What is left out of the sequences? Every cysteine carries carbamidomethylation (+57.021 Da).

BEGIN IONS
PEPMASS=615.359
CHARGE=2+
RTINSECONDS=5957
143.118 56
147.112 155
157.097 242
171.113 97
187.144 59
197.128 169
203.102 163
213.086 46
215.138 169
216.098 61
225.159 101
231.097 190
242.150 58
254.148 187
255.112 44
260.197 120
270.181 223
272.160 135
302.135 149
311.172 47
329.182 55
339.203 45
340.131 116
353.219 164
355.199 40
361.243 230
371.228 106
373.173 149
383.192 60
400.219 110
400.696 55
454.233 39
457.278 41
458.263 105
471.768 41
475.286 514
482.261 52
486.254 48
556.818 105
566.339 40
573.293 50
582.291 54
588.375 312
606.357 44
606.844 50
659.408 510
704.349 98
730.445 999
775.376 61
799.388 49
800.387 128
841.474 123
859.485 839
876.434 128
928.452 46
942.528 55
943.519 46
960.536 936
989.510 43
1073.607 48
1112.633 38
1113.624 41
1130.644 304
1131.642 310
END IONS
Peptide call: VGLTEAAINTLK [near certain]
Mods: none | Elemental formula: C54H96N14O18 | Bond coverage: 11 of 11 | Residues the ladder does not order: none
Peak assignments:
internal GL-CO: 143.118
y1: 147.112
b2: 157.097
internal GL: 171.113
internal LT-CO: 187.144
internal LT-H2O: 197.128
internal TE-CO: 203.102
internal TE-H2O: 213.086
internal LT: 215.138
internal NT: 216.098
internal TE: 231.097
internal GLT-H2O: 254.148
y2: 260.197
b3: 270.181
internal GLT: 272.160
internal TEA: 302.135
internal INT-H2O: 311.172
internal INT: 329.182
b4-H2O: 353.219
y3: 361.243
b4: 371.228
internal TEAA: 373.173
internal AINT: 400.219
y4-H2O: 457.278
y4-NH3: 458.263
y9-H2O++: 471.768
y4: 475.286
b5-H2O: 482.261
y11-H2O++: 556.818
y5: 588.375
prec-H2O++: 606.357
prec-NH3++: 606.844
y6: 659.408
y7: 730.445
y8-H2O: 841.474
y8: 859.485
y9-H2O: 942.528
y9: 960.536
y11-H2O: 1112.633
y11-NH3: 1113.624
y11: 1130.644
y11 isotope: 1131.642

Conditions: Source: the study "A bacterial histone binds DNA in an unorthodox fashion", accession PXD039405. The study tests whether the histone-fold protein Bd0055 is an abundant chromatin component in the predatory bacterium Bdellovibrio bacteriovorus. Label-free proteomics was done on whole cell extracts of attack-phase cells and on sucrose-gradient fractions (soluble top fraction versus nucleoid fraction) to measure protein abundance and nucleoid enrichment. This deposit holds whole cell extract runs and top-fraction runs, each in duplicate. Sample details: organism: Bdellovibrio bacteriovorus; material: cells; extract: whole cell extract; method: Q Exactive, HCD, 120 min gradient. Proteins were subjected to digestion with trypsin. Spectra were acquired by HCD fragmentation.